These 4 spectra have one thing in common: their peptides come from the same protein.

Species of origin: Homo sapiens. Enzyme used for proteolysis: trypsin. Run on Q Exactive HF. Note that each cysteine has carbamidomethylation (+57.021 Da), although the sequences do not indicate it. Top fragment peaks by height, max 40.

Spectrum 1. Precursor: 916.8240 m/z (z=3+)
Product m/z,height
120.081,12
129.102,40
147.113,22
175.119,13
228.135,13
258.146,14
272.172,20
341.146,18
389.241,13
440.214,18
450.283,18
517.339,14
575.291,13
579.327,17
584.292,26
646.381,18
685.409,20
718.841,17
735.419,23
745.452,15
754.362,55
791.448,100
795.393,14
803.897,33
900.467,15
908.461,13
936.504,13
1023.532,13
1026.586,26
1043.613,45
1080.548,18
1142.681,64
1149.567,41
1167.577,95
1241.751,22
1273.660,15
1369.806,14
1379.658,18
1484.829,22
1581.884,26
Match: KALHEGVGSGSGSPDGAVVQGLVEKLEK - secure, 99%
Annotation:
- 791.448: y15^2
- 1167.577: b13
- 1142.681: y10
- 754.362: b17^2
- 1043.613: y9
- 1149.567: b13-H2O
- 129.102: y1-H2O
- 803.897: b18^2
- 1026.586: y9-NH3
- 584.292: b13^2
- 1581.884: y15
- 735.419: b7
- 147.113: y1
- 1484.829: y14
- 1241.751: y11
- 685.409: y13^2
- 1080.548: b12
- 646.381: y5
- 341.146: internal PDGA
- 440.214: internal PDGAV
- 1379.658: b15
- 450.283: b4
- 718.841: b16^2
- 579.327: b5
- 745.452: y6
- 258.146: y2-H2O
- 1369.806: y13
- 517.339: y4
- 795.393: b18-NH3^2
- 389.241: y3
- 1023.532: b11
- 228.135: internal VQ
- 575.291: b13-H2O^2
- 908.461: b20-H2O^2

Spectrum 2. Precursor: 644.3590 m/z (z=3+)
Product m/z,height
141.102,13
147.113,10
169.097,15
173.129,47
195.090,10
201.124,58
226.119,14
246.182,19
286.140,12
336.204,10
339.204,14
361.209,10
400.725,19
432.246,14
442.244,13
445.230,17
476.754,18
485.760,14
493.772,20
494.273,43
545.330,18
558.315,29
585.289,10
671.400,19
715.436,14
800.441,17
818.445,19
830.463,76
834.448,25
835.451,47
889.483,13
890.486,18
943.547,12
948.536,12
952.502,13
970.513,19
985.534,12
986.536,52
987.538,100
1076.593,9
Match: GHLHLLETSIDGILADVK - secure, 99%
Annotation:
- 830.463: y8
- 558.315: b5
- 834.448: b16-H2O^2
- 671.400: b6
- 400.725: b7^2
- 246.182: y2
- 970.513: b9-H2O
- 545.330: y5
- 445.230: b4
- 800.441: b7
- 715.436: y7
- 432.246: y4
- 485.760: b9-H2O^2
- 442.244: b8-H2O^2
- 286.140: internal IDG
- 943.547: y9
- 147.113: y1
- 195.090: b2
- 336.204: b6^2
- 361.209: y3

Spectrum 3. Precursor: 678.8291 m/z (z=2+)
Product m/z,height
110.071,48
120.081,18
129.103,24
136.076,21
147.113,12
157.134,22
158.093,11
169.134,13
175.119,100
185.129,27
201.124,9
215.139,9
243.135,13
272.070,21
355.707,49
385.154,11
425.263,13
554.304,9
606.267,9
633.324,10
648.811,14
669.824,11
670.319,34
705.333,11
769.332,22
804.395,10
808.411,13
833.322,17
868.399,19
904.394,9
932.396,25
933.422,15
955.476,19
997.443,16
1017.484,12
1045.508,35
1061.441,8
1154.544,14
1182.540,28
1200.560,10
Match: (pyro)-QCIFDRELHR - secure, 99%
Annotation:
- 175.119: y1
- 355.707: y5^2
- 110.071: H immonium
- 670.319: prec-NH3^2
- 1182.540: b9
- 932.396: b7
- 272.070: b2
- 955.476: y7-NH3
- 120.081: F immonium
- 1154.544: a9
- 425.263: y3
- 243.135: internal EL
- 808.411: y6-NH3
- 669.824: prec-H2O^2
- 158.093: y1-NH3
- 385.154: b3
- 215.139: internal EL-CO
- 904.394: a7
- 554.304: y4

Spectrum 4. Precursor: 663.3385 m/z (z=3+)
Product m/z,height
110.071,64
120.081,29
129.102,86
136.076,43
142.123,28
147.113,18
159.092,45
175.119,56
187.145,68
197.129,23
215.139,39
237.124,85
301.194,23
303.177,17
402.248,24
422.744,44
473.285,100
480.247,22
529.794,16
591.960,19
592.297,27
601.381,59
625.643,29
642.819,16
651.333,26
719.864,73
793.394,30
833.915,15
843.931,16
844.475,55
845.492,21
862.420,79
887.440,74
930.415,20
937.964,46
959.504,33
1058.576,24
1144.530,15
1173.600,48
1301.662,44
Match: ITSTFHQDVDGWKAVQR - secure, 99%
Annotation:
- 473.285: y4
- 887.440: y15^2
- 719.864: y12^2
- 187.145: a2
- 110.071: H immonium
- 601.381: y5
- 175.119: y1
- 844.475: y7
- 1173.600: y10
- 937.964: y16^2
- 159.092: W immonium
- 422.744: y7^2
- 1301.662: y11
- 215.139: b2
- 959.504: y8
- 793.394: y13^2
- 625.643: y16^3
- 120.081: F immonium
- 592.297: y15^3+i
- 651.333: y11^2
- 1058.576: y9
- 402.248: y3
- 301.194: y5^2
- 197.129: b2-H2O
- 591.960: y15^3
- 303.177: y2
- 529.794: y9^2
- 843.931: y14^2
- 642.819: y11-NH3^2
- 1144.530: b10

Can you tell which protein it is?
Laminin subunit gamma-2 (LAMC2, Q13753).

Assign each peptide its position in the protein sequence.
QCIFDRELHR (36-45), ITSTFHQDVDGWKAVQR (207-223), KALHEGVGSGSGSPDGAVVQGLVEKLEK (795-822), GHLHLLETSIDGILADVK (1154-1171).

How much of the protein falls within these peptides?
Residues covered: 73; residues in the protein: 1193; coverage: 6%.